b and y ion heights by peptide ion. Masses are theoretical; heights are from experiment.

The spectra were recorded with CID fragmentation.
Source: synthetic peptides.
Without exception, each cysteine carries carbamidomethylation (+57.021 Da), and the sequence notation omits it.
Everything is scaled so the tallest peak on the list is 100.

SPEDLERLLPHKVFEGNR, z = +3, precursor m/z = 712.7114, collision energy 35
238.117 ... 1% y4(2+), 289.162 ... 1% y2, 314.135 ... 2% b3
346.183 ... 15% y3, 414.198 ... 7% b7(2+), 425.233 ... 9% y7(2+)
429.162 ... 4% b4, 470.740 ... 7% b8(2+), 475.226 ... 6% y4
493.762 ... 13% y8(2+), 527.282 ... 6% b9(2+), 542.246 ... 52% b5
542.288 ... 52% y9(2+), 575.809 ... 4% b10(2+), 598.830 ... 5% y10(2+)
622.294 ... 67% y5, 644.338 ... 23% b11(2+), 655.372 ... 3% y11(2+)
671.288 ... 4% b6, 708.386 ... 1% b12(2+), 721.363 ... 72% y6
733.423 ... 20% y12(2+), 757.920 ... 30% b13(2+), 797.944 ... 8% y13(2+)
827.389 ... 7% b7, 831.454 ... 6% b14(2+), 849.458 ... 49% y7
854.486 ... 18% y14(2+), 895.975 ... 15% b15(2+), 912.000 ... 27% y15(2+)
924.486 ... 1% b16(2+), 940.473 ... 20% b8, 976.521 ... 17% y16(2+)
981.508 ... 6% b17(2+), 986.517 ... 11% y8, 1025.047 ... 1% y17(2+)
1053.557 ... 100% b9, 1083.569 ... 28% y9, 1150.610 ... 3% b10
1196.653 ... 1% y10, 1287.669 ... 12% b11, 1309.738 ... 1% y11
1415.764 ... 1% b12

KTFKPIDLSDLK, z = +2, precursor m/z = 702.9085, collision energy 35
230.150 ... 1% b2, 260.197 ... 23% y2, 345.687 ... 1% y6(2+)
358.229 ... 1% b6(2+), 375.224 ... 2% y3, 377.218 ... 6% b3
402.229 ... 1% y7(2+), 415.742 ... 1% b7(2+), 450.755 ... 1% y8(2+)
462.256 ... 4% y4, 472.284 ... 1% b8(2+), 505.313 ... 27% b4
514.803 ... 8% y9(2+), 515.800 ... 1% b9(2+), 573.314 ... 7% b10(2+)
575.340 ... 40% y5, 588.337 ... 5% y10(2+), 602.366 ... 2% b5
629.856 ... 20% b11(2+), 638.861 ... 69% y11(2+), 690.367 ... 4% y6
715.450 ... 3% b6, 803.451 ... 2% y7, 830.477 ... 35% b7
900.504 ... 100% y8, 943.561 ... 5% b8, 1028.599 ... 12% y9
1030.593 ... 4% b9, 1145.620 ... 43% b10, 1175.667 ... 15% y10
1258.704 ... 13% b11, 1276.715 ... 9% y11

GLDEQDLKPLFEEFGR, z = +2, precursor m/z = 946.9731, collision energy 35
286.140 ... 1% b3, 379.209 ... 4% y3, 415.182 ... 2% b4
450.227 ... 1% b8(2+), 508.251 ... 5% y4, 543.241 ... 2% b5
555.295 ... 1% b10(2+), 561.801 ... 1% y9(2+), 618.343 ... 2% y10(2+)
628.830 ... 1% b11(2+), 637.294 ... 5% y5, 658.268 ... 8% b6
675.856 ... 1% y11(2+), 693.351 ... 1% b12(2+), 739.886 ... 5% y12(2+)
771.352 ... 15% b7, 784.362 ... 6% y6, 804.407 ... 19% y13(2+)
831.406 ... 1% b14(2+), 897.446 ... 2% y7, 899.447 ... 3% b8
994.499 ... 100% y8, 996.500 ... 6% b9, 1109.584 ... 2% b10
1122.594 ... 24% y9, 1235.678 ... 28% y10, 1256.652 ... 2% b11
1350.705 ... 9% y11, 1385.695 ... 3% b12, 1478.764 ... 1% y12
1514.737 ... 3% b13, 1607.806 ... 1% y13, 1661.806 ... 1% b14
1718.827 ... 1% b15, 1722.833 ... 1% y14

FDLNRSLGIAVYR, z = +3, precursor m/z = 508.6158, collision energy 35
175.119 ... 12% y1, 219.129 ... 1% y3(2+), 254.648 ... 4% y4(2+)
263.103 ... 25% b2, 311.190 ... 13% y5(2+), 323.669 ... 2% b5(2+)
338.182 ... 28% y2, 339.700 ... 9% y6(2+), 367.185 ... 3% b6(2+)
376.187 ... 4% b3, 396.242 ... 3% y7(2+), 423.727 ... 39% b7(2+)
437.251 ... 67% y3, 452.238 ... 13% b8(2+), 490.230 ... 6% b4
508.288 ... 1% y4, 544.298 ... 34% b10(2+), 574.830 ... 21% y10(2+)
593.833 ... 9% b11(2+), 621.372 ... 13% y5, 631.372 ... 100% y11(2+)
646.331 ... 10% b5, 675.364 ... 2% b12(2+), 678.393 ... 77% y6
688.886 ... 21% y12(2+), 733.363 ... 9% b6, 791.477 ... 2% y7
846.447 ... 16% b7, 878.509 ... 1% y8, 903.468 ... 24% b8
1016.552 ... 6% b9, 1034.611 ... 1% y9, 1087.589 ... 1% b10
1186.658 ... 1% b11

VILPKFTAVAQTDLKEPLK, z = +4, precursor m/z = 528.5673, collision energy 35
205.467 ... 1% y5(3+), 213.160 ... 100% b2, 243.162 ... 4% y6(3+)
260.197 ... 2% y2, 276.199 ... 2% b5(2+), 281.504 ... 9% y7(3+)
307.697 ... 1% y5(2+), 315.187 ... 1% y8(3+), 326.244 ... 28% b3
357.250 ... 8% y3, 364.239 ... 35% y6(2+), 381.552 ... 8% y10(3+)
400.257 ... 7% b7(2+), 421.753 ... 6% y7(2+), 423.297 ... 1% b4
435.776 ... 12% b8(2+), 438.254 ... 14% y12(3+), 472.277 ... 11% y8(2+)
485.310 ... 14% b9(2+), 486.292 ... 11% y4, 520.959 ... 1% y14(3+)
536.306 ... 15% y9(2+), 551.392 ... 2% b5, 563.658 ... 46% y15(3+)
584.858 ... 7% b11(2+), 585.673 ... 9% b16(3+), 614.387 ... 8% y5
618.024 ... 8% b17(3+), 621.359 ... 49% y11(2+), 633.703 ... 54% y17(3+)
655.719 ... 8% b18(3+), 656.877 ... 53% y12(2+), 692.895 ... 5% b13(2+)
698.460 ... 7% b6, 707.401 ... 19% y13(2+), 727.471 ... 3% y6
749.437 ... 2% b14(2+), 780.935 ... 26% y14(2+), 799.508 ... 6% b7
813.485 ... 2% b15(2+), 842.498 ... 2% y7, 844.983 ... 5% y15(2+)
870.545 ... 18% b8, 878.006 ... 6% b16(2+), 893.509 ... 4% y16(2+)
926.533 ... 2% b17(2+), 943.546 ... 2% y8, 969.613 ... 4% b9
983.075 ... 1% b18(2+), 1006.593 ... 1% y18(2+), 1040.650 ... 1% b10
1071.604 ... 1% y9, 1142.642 ... 1% y10, 1168.709 ... 1% b11

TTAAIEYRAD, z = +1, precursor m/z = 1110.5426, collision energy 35
345.177 ... 1% b4, 361.183 ... 2% y3, 458.261 ... 2% b5
524.246 ... 66% y4, 587.304 ... 3% b6, 653.289 ... 3% y5
750.367 ... 2% b7, 766.373 ... 3% y6, 837.410 ... 8% y7
906.468 ... 100% b8, 908.447 ... 11% y8, 977.505 ... 83% b9
1009.495 ... 4% y9

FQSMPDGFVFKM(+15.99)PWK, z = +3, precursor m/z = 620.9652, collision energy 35
276.134 ... 11% b2, 289.144 ... 1% y4(2+), 353.191 ... 1% y5(2+)
363.166 ... 1% b3, 426.725 ... 1% y6(2+), 430.245 ... 1% y3
476.260 ... 2% y7(2+), 494.207 ... 1% b4, 577.280 ... 1% y4
578.305 ... 5% y9(2+), 591.260 ... 1% b5, 642.808 ... 1% b11(2+)
684.344 ... 16% y11(2+), 705.375 ... 1% y5, 706.286 ... 1% b6
716.325 ... 1% b12(2+), 749.865 ... 11% y12(2+), 763.308 ... 1% b7
764.852 ... 1% b13(2+), 793.381 ... 100% y13(2+), 852.444 ... 1% y6
857.410 ... 2% y14(2+), 857.891 ... 2% b14(2+), 910.376 ... 1% b8
951.512 ... 1% y7, 1009.445 ... 1% b9, 1098.580 ... 1% y8
1155.602 ... 1% y9, 1156.513 ... 1% b10